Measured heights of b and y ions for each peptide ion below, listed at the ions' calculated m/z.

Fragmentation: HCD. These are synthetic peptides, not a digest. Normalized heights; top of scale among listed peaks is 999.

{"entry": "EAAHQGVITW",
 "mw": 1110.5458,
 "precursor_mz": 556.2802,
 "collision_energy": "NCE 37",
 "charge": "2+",
 "ms2": [
  {"mz": 201.087, "intensity": 20, "label": "b2"},
  {"mz": 205.097, "intensity": 999, "label": "y1"},
  {"mz": 306.145, "intensity": 809, "label": "y2"},
  {"mz": 409.183, "intensity": 310, "label": "b4"},
  {"mz": 537.242, "intensity": 280, "label": "b5"},
  {"mz": 594.263, "intensity": 500, "label": "b6"},
  {"mz": 693.331, "intensity": 799, "label": "b7"},
  {"mz": 806.416, "intensity": 220, "label": "b8"},
  {"mz": 907.463, "intensity": 30, "label": "b9"}
]}

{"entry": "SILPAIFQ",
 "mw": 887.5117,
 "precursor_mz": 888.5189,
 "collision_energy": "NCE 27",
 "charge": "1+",
 "ms2": [
  {"mz": 147.076, "intensity": 40, "label": "y1"},
  {"mz": 201.123, "intensity": 40, "label": "b2"},
  {"mz": 294.145, "intensity": 100, "label": "y2"},
  {"mz": 314.207, "intensity": 80, "label": "b3"},
  {"mz": 407.229, "intensity": 60, "label": "y3"},
  {"mz": 411.260, "intensity": 30, "label": "b4"},
  {"mz": 482.297, "intensity": 300, "label": "b5"},
  {"mz": 575.319, "intensity": 999, "label": "y5"},
  {"mz": 595.381, "intensity": 290, "label": "b6"},
  {"mz": 688.403, "intensity": 200, "label": "y6"},
  {"mz": 742.450, "intensity": 90, "label": "b7"}
]}

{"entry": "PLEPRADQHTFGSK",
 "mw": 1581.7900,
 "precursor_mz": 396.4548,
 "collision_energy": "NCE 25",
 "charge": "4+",
 "ms2": [
  {"mz": 147.113, "intensity": 170, "label": "y1"},
  {"mz": 211.144, "intensity": 480, "label": "b2"},
  {"mz": 219.621, "intensity": 10, "label": "y4++"},
  {"mz": 234.145, "intensity": 110, "label": "y2"},
  {"mz": 270.145, "intensity": 90, "label": "y5++"},
  {"mz": 291.166, "intensity": 340, "label": "y3"},
  {"mz": 297.174, "intensity": 10, "label": "b5++"},
  {"mz": 338.674, "intensity": 100, "label": "y6++"},
  {"mz": 340.187, "intensity": 549, "label": "b3"},
  {"mz": 348.846, "intensity": 140, "label": "b9+++"},
  {"mz": 382.528, "intensity": 240, "label": "b10+++"},
  {"mz": 382.860, "intensity": 110, "label": "y10+++"},
  {"mz": 390.206, "intensity": 599, "label": "b7++"},
  {"mz": 402.704, "intensity": 200, "label": "y7++"},
  {"mz": 415.211, "intensity": 999, "label": "y11+++"},
  {"mz": 431.551, "intensity": 10, "label": "b11+++"},
  {"mz": 438.235, "intensity": 500, "label": "y4"},
  {"mz": 450.558, "intensity": 120, "label": "b12+++"},
  {"mz": 454.235, "intensity": 230, "label": "b8++"},
  {"mz": 458.225, "intensity": 230, "label": "y12+++"},
  {"mz": 479.569, "intensity": 160, "label": "b13+++"},
  {"mz": 495.736, "intensity": 30, "label": "y9++"},
  {"mz": 495.920, "intensity": 589, "label": "y13+++"},
  {"mz": 522.765, "intensity": 130, "label": "b9++"},
  {"mz": 539.282, "intensity": 460, "label": "y5"},
  {"mz": 573.289, "intensity": 60, "label": "b10++"},
  {"mz": 573.786, "intensity": 40, "label": "y10++"},
  {"mz": 622.313, "intensity": 519, "label": "y11++"},
  {"mz": 675.333, "intensity": 20, "label": "b12++"},
  {"mz": 676.341, "intensity": 50, "label": "y6"},
  {"mz": 686.834, "intensity": 50, "label": "y12++"},
  {"mz": 779.405, "intensity": 40, "label": "b7"},
  {"mz": 907.463, "intensity": 100, "label": "b8"}
]}

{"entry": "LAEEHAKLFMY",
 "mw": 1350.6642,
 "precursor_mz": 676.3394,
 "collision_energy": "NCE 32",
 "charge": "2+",
 "ms2": [
  {"mz": 182.081, "intensity": 908, "label": "y1"},
  {"mz": 185.128, "intensity": 885, "label": "b2"},
  {"mz": 313.122, "intensity": 999, "label": "y2"},
  {"mz": 314.171, "intensity": 329, "label": "b3"},
  {"mz": 443.214, "intensity": 102, "label": "b4"},
  {"mz": 446.748, "intensity": 204, "label": "b8++"},
  {"mz": 455.236, "intensity": 261, "label": "y7++"},
  {"mz": 460.190, "intensity": 91, "label": "y3"},
  {"mz": 519.758, "intensity": 57, "label": "y8++"},
  {"mz": 520.282, "intensity": 409, "label": "b9++"},
  {"mz": 580.273, "intensity": 522, "label": "b5"},
  {"mz": 584.279, "intensity": 204, "label": "y9++"},
  {"mz": 585.802, "intensity": 295, "label": "b10++"},
  {"mz": 619.797, "intensity": 420, "label": "y10++"},
  {"mz": 651.310, "intensity": 659, "label": "b6"},
  {"mz": 701.369, "intensity": 261, "label": "y5"},
  {"mz": 772.406, "intensity": 375, "label": "y6"},
  {"mz": 779.405, "intensity": 613, "label": "b7"},
  {"mz": 892.489, "intensity": 659, "label": "b8"},
  {"mz": 909.465, "intensity": 397, "label": "y7"},
  {"mz": 1038.508, "intensity": 159, "label": "y8"},
  {"mz": 1039.557, "intensity": 795, "label": "b9"},
  {"mz": 1167.550, "intensity": 125, "label": "y9"},
  {"mz": 1170.598, "intensity": 125, "label": "b10"},
  {"mz": 1238.587, "intensity": 45, "label": "y10"}
]}

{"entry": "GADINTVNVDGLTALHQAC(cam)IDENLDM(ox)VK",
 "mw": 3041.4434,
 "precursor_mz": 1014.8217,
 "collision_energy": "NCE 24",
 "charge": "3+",
 "ms2": [
  {"mz": 147.113, "intensity": 40, "label": "y1"},
  {"mz": 244.093, "intensity": 280, "label": "b3"},
  {"mz": 311.167, "intensity": 40, "label": "y5++"},
  {"mz": 357.177, "intensity": 120, "label": "b4"},
  {"mz": 471.220, "intensity": 80, "label": "b5"},
  {"mz": 572.267, "intensity": 120, "label": "b6"},
  {"mz": 671.336, "intensity": 120, "label": "b7"},
  {"mz": 794.858, "intensity": 120, "label": "y13++"},
  {"mz": 864.413, "intensity": 40, "label": "y7"},
  {"mz": 884.447, "intensity": 80, "label": "b9"},
  {"mz": 886.919, "intensity": 80, "label": "y15++"},
  {"mz": 937.443, "intensity": 80, "label": "y16++"},
  {"mz": 979.440, "intensity": 80, "label": "y8"},
  {"mz": 1022.496, "intensity": 200, "label": "y18++"},
  {"mz": 1080.009, "intensity": 360, "label": "y19++"},
  {"mz": 1092.524, "intensity": 40, "label": "y9"},
  {"mz": 1129.543, "intensity": 160, "label": "y20++"},
  {"mz": 1154.547, "intensity": 80, "label": "b22++"},
  {"mz": 1186.565, "intensity": 999, "label": "y21++"},
  {"mz": 1236.099, "intensity": 400, "label": "y22++"},
  {"mz": 1286.623, "intensity": 719, "label": "y23++"},
  {"mz": 1323.592, "intensity": 80, "label": "y11"},
  {"mz": 1325.624, "intensity": 80, "label": "b25++"},
  {"mz": 1343.644, "intensity": 519, "label": "y24++"},
  {"mz": 1588.709, "intensity": 80, "label": "y13"}
]}

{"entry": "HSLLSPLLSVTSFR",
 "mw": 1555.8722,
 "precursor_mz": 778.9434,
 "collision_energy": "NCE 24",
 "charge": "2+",
 "ms2": [
  {"mz": 175.119, "intensity": 130, "label": "y1"},
  {"mz": 225.098, "intensity": 589, "label": "b2"},
  {"mz": 338.182, "intensity": 659, "label": "b3"},
  {"mz": 451.266, "intensity": 689, "label": "b4"},
  {"mz": 510.267, "intensity": 120, "label": "y4"},
  {"mz": 510.298, "intensity": 80, "label": "y9++"},
  {"mz": 538.298, "intensity": 549, "label": "b5"},
  {"mz": 553.814, "intensity": 110, "label": "y10++"},
  {"mz": 696.367, "intensity": 100, "label": "y6"},
  {"mz": 710.414, "intensity": 80, "label": "y13++"},
  {"mz": 809.452, "intensity": 60, "label": "y7"},
  {"mz": 861.519, "intensity": 90, "label": "b8"},
  {"mz": 1019.588, "intensity": 999, "label": "y9"},
  {"mz": 1106.620, "intensity": 809, "label": "y10"},
  {"mz": 1219.704, "intensity": 779, "label": "y11"},
  {"mz": 1332.789, "intensity": 450, "label": "y12"},
  {"mz": 1419.821, "intensity": 340, "label": "y13"}
]}

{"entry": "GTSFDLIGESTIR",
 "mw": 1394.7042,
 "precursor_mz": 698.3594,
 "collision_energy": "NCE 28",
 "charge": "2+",
 "ms2": [
  {"mz": 159.076, "intensity": 30, "label": "b2"},
  {"mz": 175.119, "intensity": 30, "label": "y1"},
  {"mz": 246.108, "intensity": 20, "label": "b3"},
  {"mz": 288.203, "intensity": 10, "label": "y2"},
  {"mz": 389.251, "intensity": 30, "label": "y3"},
  {"mz": 476.283, "intensity": 120, "label": "y4"},
  {"mz": 508.204, "intensity": 50, "label": "b5"},
  {"mz": 605.325, "intensity": 100, "label": "y5"},
  {"mz": 621.288, "intensity": 90, "label": "b6"},
  {"mz": 662.347, "intensity": 999, "label": "y6"},
  {"mz": 734.372, "intensity": 50, "label": "b7"},
  {"mz": 775.431, "intensity": 500, "label": "y7"},
  {"mz": 888.515, "intensity": 210, "label": "y8"},
  {"mz": 1003.542, "intensity": 260, "label": "y9"},
  {"mz": 1150.610, "intensity": 70, "label": "y10"},
  {"mz": 1237.642, "intensity": 50, "label": "y11"}
]}

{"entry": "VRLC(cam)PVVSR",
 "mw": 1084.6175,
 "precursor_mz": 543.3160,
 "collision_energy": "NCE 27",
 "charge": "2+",
 "ms2": [
  {"mz": 175.119, "intensity": 999, "label": "y1"},
  {"mz": 256.177, "intensity": 262, "label": "b2"},
  {"mz": 262.151, "intensity": 95, "label": "y2"},
  {"mz": 363.210, "intensity": 83, "label": "b6++"},
  {"mz": 369.261, "intensity": 95, "label": "b3"},
  {"mz": 412.744, "intensity": 59, "label": "b7++"},
  {"mz": 415.731, "intensity": 48, "label": "y7++"},
  {"mz": 493.782, "intensity": 119, "label": "y8++"},
  {"mz": 529.292, "intensity": 238, "label": "b4"},
  {"mz": 557.341, "intensity": 583, "label": "y5"},
  {"mz": 717.371, "intensity": 297, "label": "y6"},
  {"mz": 725.413, "intensity": 309, "label": "b6"},
  {"mz": 824.481, "intensity": 428, "label": "b7"},
  {"mz": 830.455, "intensity": 654, "label": "y7"},
  {"mz": 911.513, "intensity": 416, "label": "b8"}
]}

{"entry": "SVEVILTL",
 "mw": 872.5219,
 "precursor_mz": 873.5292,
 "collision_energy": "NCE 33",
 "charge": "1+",
 "ms2": [
  {"mz": 187.108, "intensity": 360, "label": "b2"},
  {"mz": 233.150, "intensity": 100, "label": "y2"},
  {"mz": 316.150, "intensity": 999, "label": "b3"},
  {"mz": 415.219, "intensity": 819, "label": "b4"},
  {"mz": 528.303, "intensity": 160, "label": "b5"}
]}